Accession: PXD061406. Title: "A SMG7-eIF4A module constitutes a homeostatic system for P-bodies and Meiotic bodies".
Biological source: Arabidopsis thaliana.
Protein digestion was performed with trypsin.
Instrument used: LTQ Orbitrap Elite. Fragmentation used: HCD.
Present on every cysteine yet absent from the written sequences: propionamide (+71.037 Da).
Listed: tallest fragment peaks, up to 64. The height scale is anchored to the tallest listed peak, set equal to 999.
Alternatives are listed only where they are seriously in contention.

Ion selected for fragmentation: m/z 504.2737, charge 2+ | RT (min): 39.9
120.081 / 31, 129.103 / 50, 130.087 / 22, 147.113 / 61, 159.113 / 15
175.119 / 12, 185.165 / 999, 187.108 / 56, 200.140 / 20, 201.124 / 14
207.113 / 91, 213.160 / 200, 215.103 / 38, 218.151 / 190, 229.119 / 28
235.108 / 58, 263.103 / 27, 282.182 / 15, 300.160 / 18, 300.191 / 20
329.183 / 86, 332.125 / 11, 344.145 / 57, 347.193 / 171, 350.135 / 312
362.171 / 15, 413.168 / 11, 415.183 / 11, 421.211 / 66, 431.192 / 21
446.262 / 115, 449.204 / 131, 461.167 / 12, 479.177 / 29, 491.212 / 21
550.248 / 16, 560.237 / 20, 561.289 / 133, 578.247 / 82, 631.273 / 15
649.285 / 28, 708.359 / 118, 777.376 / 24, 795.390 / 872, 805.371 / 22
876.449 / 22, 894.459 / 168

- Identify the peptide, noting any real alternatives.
  1. LVSFDVEAK - 0.99

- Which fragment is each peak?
  147.11 is y1, 218.15 is y2, 347.19 is y3, 446.26 is y4, 561.29 is y5, 708.36 is y6, 795.39 is y7, 894.46 is y8, 213.16 is b2, 300.19 is b3, 129.10 is y1-18, 130.09 is y1-17, 200.14 is y2-18, 201.12 is y2-17, 329.18 is y3-18, 777.38 is y7-18, 876.45 is y8-18, 282.18 is b3-18, 185.17 is a2, 159.11 is VS-28 internal, 187.11 is VS internal, 207.11 is SF-28 internal, 215.10 is DV internal, 229.12 is VE internal, 235.11 is SF internal, 263.10 is FD internal, 332.13 is SFD-18 internal, 344.15 is DVE internal, 350.14 is SFD internal, 362.17 is FDV internal, 415.18 is DVEA internal, 449.20 is VSFD internal, 491.21 is FDVE internal, 120.08 is immonium F

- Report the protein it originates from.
  At1g77122 (At1g77122, Q56XE2), residues 268 to 276 (other genes whose proteins hold it: 2).